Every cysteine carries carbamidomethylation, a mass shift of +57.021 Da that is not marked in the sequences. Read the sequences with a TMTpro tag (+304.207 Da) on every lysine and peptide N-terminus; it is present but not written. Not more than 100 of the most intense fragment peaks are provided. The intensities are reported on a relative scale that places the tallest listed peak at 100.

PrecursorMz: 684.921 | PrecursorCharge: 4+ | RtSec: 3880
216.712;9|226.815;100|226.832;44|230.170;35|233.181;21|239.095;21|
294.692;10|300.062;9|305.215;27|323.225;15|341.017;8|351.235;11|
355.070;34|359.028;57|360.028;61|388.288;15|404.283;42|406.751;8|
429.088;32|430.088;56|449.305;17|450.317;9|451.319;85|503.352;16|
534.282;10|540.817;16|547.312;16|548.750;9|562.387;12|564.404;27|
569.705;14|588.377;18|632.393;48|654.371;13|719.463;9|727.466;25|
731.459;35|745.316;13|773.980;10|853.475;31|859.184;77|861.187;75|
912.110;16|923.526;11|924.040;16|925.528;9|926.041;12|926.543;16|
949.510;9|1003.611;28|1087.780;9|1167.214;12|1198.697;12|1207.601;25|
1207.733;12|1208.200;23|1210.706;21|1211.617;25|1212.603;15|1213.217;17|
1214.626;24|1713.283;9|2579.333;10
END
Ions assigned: 305.215 is intact tag | 404.283 is b1 | 451.319 is y1 | 503.352 is b2 | 564.404 is y2 | 569.705 is y6^3+ | 632.393 is b3 | 727.466 is y3 | 731.459 is b4 | 1003.611 is y9^2+
Best match: VVEVPSDKKDYLK (confidence 0.99)
Modifications: only the fixed ones
Theoretical neutral mass: 2735.6579 Da
Backbone bonds with an ion: 8 of 12
Protein: Formyl transferase N-terminal domain-containing protein (Bd3150, Q6MIK5)
Position in protein: 176-188
Species: Bdellovibrio bacteriovorus
Observed mass: 2735.655 Da
Residues the ladder does not order: P5-D7, K8-D10

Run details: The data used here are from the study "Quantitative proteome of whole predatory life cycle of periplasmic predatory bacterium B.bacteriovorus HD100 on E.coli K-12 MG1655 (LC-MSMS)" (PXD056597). The sample was obtained from Bdellovibrio bacteriovorus HD100. Sample details: strain: HD100 and K-12 MG1655; material: cell pellet; genotype: wild type; medium: Ca/HEPES buffer. The proteins underwent trypsin digestion. The peptides were measured on Orbitrap Fusion Lumos.